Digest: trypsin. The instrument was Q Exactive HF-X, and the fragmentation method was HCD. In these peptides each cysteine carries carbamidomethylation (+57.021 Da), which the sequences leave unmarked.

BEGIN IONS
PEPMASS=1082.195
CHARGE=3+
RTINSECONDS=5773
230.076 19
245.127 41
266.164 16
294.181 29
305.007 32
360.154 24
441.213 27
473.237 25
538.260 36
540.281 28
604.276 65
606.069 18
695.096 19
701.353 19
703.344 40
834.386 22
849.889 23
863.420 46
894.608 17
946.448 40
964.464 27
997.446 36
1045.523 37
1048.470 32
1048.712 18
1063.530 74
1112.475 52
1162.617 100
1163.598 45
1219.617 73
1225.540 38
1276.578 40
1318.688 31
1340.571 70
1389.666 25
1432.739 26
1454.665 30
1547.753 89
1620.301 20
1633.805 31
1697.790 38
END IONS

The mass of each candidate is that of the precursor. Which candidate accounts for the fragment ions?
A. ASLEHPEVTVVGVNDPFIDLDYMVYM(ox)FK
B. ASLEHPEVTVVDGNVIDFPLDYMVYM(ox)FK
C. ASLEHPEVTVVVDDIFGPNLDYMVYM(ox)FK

A
Matched b and y ions stand at 19 for A, 15 for B and 13 for C.

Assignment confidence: confident
Assignments: 230.076 -> int ND, 245.127 -> int PF, 294.181 -> y2, 360.154 -> int DPF, 441.213 -> y3, 473.237 -> int DPFI, 538.260 -> b5, 540.281 -> y4-64, 604.276 -> y4, 703.344 -> y5, 834.386 -> y6, 863.420 -> b8, 946.448 -> b9-18, 964.464 -> b9, 997.446 -> y7, 1045.523 -> b10-18, 1048.470 -> y8-64, 1063.530 -> b10, 1112.475 -> y8, 1162.617 -> b11, 1219.617 -> b12, 1225.540 -> y9, 1276.578 -> y10-64, 1318.688 -> b13, 1340.571 -> y10, 1389.666 -> y11-64, 1432.739 -> b14, 1547.753 -> b15, 1697.790 -> y13